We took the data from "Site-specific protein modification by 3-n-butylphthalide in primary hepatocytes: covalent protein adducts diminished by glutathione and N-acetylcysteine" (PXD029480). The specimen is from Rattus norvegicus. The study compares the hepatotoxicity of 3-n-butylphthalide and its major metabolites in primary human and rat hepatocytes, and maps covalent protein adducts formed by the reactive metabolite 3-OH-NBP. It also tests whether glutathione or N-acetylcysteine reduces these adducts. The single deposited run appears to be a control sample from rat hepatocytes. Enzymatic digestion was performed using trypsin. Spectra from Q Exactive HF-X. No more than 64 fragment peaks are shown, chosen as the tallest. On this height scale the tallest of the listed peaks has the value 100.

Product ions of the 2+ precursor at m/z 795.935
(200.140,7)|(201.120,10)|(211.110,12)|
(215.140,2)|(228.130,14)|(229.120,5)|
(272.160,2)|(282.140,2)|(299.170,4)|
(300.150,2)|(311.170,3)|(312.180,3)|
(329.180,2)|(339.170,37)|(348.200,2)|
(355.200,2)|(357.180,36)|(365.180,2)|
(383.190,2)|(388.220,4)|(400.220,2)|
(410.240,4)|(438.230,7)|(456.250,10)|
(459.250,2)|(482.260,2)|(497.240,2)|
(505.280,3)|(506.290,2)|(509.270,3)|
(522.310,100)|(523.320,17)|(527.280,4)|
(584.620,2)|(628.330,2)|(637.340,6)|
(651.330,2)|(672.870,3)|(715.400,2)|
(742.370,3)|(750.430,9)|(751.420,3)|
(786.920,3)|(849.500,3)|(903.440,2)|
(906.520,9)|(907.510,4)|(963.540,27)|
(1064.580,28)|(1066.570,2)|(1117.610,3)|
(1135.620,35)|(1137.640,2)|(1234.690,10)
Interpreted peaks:
201.120 a(2)
211.110 b(2)-H2O
229.120 b(2)
272.160 VAT internal
299.170 QVA internal
312.180 y(2)
329.180 a(3)
339.170 b(3)-H2O
357.180 b(3)
400.220 QVAT internal
438.230 b(4)-H2O
456.250 b(4)
505.280 y(4)-NH3
509.270 b(5)-H2O
522.310 y(4)
527.280 b(5)
628.330 b(6)
637.340 y(5)
672.870 y(13)-H2O++
742.370 b(8)
750.430 y(6)
786.920 precursor-H2O++
849.500 y(7)
906.520 y(8)
963.540 y(9)
1064.580 y(10)
1117.610 y(11)-H2O
1135.620 y(11)
1234.690 y(12)
Top candidate: EVQVATGGVIDPLHR
Match probability: 0.99
Chemical formula: C69H115N21O22; Calculated monoisotopic mass: 1589.8526 Da; Explained intensity: 81%; Backbone bonds with an ion: 11 of 14; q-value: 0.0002; Protein match: Epiplakin 1 (Eppk1, A0A8I6AHY5); Termini: one end was not made by the enzyme; Order taken from the database: E1-V2, P12-L13, H14-R15